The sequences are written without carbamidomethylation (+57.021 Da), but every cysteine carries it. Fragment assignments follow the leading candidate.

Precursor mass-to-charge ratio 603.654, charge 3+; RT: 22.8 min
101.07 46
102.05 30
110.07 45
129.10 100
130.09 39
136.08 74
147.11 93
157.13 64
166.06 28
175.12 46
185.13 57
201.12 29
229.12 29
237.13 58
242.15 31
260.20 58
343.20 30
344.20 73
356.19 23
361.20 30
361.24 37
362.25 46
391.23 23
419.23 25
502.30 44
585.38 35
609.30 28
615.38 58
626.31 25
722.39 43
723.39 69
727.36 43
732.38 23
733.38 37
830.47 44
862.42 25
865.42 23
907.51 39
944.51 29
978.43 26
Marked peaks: y(1) +K (147.11), y(2) +I (260.20), y(4) +NQ (502.30), y(5) +I (615.38), y(7) +SQ (830.47), y(8) +N (944.51), y(12)^2 (722.39), b(2) +VH (237.13), y(1)-H2O (129.10), y(1)-NH3 (130.09), internal-QIN (356.19), imm(Q) (101.07), imm(E) (102.05), imm(H) (110.07)
First choice: VHEKEELNSQINQIK
Confidence in the match: secure
Share of listed intensity explained: 42%
Bonds covered: 8 of 14
Protein: non-specific serine/threonine protein kinase (LOC116305730, A0A6P8IWV1)
Position in protein: 978-992
Neutral mass: 1807.940 Da
Order not fixed by the main ion series: V1-H2, K4-L7, S9-Q10, N12-Q13

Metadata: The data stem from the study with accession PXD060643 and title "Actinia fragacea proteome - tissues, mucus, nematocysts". The sample was obtained from Actinia fragacea. Sample details: material: nematocysts; extract: SDT buffer protein extract, trypsin digest. The digest was prepared with trypsin. The data come from Q Exactive HF.